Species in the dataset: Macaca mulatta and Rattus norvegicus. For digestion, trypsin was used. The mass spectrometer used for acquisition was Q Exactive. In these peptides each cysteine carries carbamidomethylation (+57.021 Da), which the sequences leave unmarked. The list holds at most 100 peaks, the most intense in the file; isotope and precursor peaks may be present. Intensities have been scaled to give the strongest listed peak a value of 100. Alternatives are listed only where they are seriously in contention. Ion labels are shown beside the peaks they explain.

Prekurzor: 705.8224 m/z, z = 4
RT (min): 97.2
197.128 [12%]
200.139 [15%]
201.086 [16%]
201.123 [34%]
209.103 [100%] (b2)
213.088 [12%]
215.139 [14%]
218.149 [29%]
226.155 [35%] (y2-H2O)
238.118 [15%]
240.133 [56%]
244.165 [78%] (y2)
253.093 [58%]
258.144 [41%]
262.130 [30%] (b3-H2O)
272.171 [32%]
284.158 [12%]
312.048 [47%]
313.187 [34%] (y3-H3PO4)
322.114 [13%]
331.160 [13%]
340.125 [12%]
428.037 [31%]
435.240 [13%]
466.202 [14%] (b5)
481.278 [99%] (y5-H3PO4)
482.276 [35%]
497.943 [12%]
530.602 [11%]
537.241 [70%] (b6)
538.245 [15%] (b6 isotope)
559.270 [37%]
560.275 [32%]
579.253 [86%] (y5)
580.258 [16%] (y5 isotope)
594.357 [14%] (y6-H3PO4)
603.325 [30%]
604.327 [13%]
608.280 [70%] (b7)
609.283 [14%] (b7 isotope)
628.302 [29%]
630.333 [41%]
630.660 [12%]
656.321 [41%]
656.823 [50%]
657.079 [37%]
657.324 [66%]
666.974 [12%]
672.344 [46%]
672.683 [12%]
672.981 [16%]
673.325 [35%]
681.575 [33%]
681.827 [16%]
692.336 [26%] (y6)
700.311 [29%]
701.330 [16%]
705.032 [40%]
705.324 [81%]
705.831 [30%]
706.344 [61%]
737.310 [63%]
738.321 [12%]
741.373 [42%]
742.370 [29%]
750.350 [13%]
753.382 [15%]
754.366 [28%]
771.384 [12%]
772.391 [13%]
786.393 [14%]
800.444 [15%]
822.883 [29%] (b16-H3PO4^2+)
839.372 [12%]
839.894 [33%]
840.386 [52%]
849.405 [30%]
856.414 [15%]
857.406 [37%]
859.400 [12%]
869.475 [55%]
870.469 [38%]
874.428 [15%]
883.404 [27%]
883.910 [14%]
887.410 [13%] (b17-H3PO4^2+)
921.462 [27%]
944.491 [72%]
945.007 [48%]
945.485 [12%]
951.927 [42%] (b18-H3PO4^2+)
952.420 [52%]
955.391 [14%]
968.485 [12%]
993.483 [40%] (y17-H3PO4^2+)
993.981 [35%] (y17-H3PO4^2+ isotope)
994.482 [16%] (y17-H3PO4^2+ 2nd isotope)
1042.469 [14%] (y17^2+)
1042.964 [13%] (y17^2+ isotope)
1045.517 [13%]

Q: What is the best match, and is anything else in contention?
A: HAAEGAAEPELRVS[Phospho]EDEEKLPAS[Phospho]PK
ID confidence: 0.90
Close rivals: none